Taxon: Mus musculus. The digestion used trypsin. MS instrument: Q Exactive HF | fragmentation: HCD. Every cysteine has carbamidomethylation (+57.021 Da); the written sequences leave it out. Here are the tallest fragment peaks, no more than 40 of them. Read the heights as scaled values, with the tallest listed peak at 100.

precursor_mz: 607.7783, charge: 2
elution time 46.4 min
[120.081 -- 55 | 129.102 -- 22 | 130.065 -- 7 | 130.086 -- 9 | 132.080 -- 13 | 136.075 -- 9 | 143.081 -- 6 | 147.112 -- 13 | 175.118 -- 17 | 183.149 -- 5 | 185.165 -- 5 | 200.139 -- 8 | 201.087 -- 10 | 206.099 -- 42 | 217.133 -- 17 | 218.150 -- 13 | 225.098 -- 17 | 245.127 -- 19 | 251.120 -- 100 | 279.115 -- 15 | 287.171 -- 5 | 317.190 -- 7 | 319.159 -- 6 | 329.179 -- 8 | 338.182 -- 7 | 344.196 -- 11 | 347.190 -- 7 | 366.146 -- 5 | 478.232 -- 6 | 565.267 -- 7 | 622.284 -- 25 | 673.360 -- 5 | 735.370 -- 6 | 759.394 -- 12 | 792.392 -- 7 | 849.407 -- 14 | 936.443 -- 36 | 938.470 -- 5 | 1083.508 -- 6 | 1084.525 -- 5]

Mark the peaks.
147.112,y1
218.150,y2
347.190,y3
478.232,y4
565.267,y5
622.284,y6
735.370,y7
792.392,y8
849.407,y9
936.443,y10
1083.508,y11
279.115,b2
366.146,b3
129.102,y1-H2O
130.086,y1-NH3
200.139,y2-H2O
329.179,y3-H2O
251.120,a2
201.087,int EA
120.081,Imm-F

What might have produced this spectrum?
MFSGGIGSMEAK [secure, 99%]

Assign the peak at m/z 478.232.
The peak at m/z 478.232 is the ion y4, which here means the last 4 residues (MEAK), charge 1+.

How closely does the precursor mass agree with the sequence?
The theoretical m/z is 607.7808, which gives an error of -4.2 ppm.

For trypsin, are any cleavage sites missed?
No site was missed.

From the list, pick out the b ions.
b2 and b3.